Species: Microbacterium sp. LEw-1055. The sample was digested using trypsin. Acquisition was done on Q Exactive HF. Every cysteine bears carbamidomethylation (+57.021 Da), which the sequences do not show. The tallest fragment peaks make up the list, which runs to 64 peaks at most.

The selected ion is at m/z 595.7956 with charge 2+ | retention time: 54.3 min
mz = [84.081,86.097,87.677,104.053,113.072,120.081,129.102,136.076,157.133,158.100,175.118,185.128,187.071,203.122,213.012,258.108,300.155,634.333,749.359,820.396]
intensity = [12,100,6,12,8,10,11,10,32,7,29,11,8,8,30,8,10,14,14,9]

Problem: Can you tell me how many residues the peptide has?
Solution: It has 12 residues.

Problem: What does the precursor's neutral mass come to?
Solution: 1189.577 Da; that is (m/z − 1.00728) times 2.

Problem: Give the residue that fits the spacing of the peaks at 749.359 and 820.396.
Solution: The two peaks differ by 71.037; this matches alanine (A), residue mass 71.037.

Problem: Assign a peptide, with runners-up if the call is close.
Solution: LADAADAVSMAR (probable, 90%) or LADAADAVAM[Oxidation]AR (unlikely, 10%)
Different peptides fit this precursor.

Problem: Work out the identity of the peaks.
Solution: 86.097 is immonium L/I | 104.053 is immonium M | 157.133 is a2 | 175.118 is y1 | 185.128 is b2 | 187.071 is internal AD | 258.108 is internal ADA | 300.155 is b3 | 634.333 is y6 | 749.359 is y7 | 820.396 is y8

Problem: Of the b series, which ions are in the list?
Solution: b2 and b3.